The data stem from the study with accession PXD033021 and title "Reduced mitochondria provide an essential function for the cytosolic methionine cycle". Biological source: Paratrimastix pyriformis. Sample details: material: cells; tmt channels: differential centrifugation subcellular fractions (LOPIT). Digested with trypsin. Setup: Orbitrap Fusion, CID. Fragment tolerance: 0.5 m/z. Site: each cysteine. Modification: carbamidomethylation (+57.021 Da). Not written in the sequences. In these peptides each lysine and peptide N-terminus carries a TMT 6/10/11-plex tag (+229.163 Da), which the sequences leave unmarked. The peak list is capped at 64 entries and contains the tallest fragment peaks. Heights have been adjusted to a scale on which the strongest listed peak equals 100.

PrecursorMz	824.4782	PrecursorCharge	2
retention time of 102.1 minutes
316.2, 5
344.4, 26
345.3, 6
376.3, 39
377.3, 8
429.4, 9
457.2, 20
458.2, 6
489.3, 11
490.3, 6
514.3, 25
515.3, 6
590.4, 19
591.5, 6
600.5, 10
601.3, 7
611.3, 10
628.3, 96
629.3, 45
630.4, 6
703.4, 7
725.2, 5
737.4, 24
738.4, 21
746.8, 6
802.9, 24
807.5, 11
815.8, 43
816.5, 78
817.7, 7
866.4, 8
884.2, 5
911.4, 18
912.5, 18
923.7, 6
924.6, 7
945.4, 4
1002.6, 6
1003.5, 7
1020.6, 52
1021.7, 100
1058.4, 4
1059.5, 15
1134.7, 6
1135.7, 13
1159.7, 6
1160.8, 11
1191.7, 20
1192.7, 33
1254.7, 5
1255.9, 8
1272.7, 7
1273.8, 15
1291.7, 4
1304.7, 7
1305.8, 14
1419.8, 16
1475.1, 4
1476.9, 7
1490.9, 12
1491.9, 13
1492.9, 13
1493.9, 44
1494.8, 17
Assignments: 316.2: a1, 344.4: b1, 376.3: y1, 377.3: y1 13C, 429.4: a2, 457.2: b2, 458.2: b2 13C, 489.3: y2, 514.3: b3, 515.3: b3 13C, 590.4: y3, 591.5: y3 13C, 600.5: a4, 611.3: b4-NH3, 628.3: b4, 629.3: b4 13C, 725.2: b5, 737.4: y4, 815.8: prec-H2O++, 816.5: prec-NH3++, 866.4: y5, 911.4: b7, 923.7: y6, 1002.6: y7-H2O, 1003.5: y7-NH3, 1020.6: y7, 1058.4: b8, 1134.7: y8, 1159.7: b9, 1191.7: y9, 1254.7: b10-H2O, 1272.7: b10, 1304.7: y10
Leading candidate: NLGNPGEFTIK
Estimated confidence: 99%
Modified residues: only the fixed ones
Error: +1.3 ppm
Intensity explained: 58%
Bonds covered: 10 of 10
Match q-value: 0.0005
From protein: UDP-glucuronic acid decarboxylase 1 (PAPYR_10609, A0ABQ8U5L2)
Cleavage: one end was not made by the enzyme
Order taken from the database: none